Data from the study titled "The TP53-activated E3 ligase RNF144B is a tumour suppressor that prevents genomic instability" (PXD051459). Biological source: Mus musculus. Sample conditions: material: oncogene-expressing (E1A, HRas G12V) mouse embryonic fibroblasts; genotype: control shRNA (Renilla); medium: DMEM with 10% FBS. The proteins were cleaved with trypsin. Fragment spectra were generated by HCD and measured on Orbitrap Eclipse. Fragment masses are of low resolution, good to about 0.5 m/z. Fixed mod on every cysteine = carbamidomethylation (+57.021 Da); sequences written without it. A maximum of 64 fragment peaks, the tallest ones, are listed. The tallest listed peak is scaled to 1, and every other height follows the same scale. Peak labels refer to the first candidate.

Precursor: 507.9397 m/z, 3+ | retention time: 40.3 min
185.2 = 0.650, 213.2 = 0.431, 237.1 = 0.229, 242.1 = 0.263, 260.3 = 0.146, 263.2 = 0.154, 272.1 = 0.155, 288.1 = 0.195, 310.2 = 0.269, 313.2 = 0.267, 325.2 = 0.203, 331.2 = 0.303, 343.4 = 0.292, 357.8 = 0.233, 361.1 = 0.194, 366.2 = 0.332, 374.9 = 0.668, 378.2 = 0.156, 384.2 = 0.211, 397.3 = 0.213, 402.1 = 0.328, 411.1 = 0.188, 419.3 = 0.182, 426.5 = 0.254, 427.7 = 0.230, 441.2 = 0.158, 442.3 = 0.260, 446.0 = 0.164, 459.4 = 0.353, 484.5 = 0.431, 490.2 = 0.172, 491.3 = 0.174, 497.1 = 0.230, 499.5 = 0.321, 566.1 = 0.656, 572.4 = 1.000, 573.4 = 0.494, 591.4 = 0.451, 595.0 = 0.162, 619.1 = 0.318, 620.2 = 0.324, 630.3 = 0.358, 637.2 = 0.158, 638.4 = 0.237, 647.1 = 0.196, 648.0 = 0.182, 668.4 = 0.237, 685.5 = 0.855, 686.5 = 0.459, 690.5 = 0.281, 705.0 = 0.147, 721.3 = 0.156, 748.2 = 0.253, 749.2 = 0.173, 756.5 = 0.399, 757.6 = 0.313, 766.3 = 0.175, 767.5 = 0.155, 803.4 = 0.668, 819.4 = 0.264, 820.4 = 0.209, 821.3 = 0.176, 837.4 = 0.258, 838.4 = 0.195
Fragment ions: 260.3 (y2 +IK), 331.2 (y3 +A), 459.4 (y4 +Q), 572.4 (y5 +L), 685.5 (y6 +L), 343.4 (y6++), 756.5 (y7 +A), 637.2 (b5), 766.3 (b6 +E), 837.4 (b7 +A), 419.3 (b7++), 313.2 (y3-H2O), 442.3 (y4-NH3), 378.2 (b3-NH3), 819.4 (b7-H2O), 573.4 (y5 M+1), 686.5 (y6 M+1)
Candidate sequences:
1) EQHQNEALLQAIK (prob. 99%)
Mods: none
Formula: C65H108N20O22
Explained intensity: 32%
Backbone bonds with an ion: 7 of 12
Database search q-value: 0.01
Source protein: Tetratricopeptide repeat protein 4 (Ttc4, Q8R3H9)
Organism: Mus musculus
Measured neutral mass: 1520.797 Da
Order taken from the database: E1-N5, I12-K13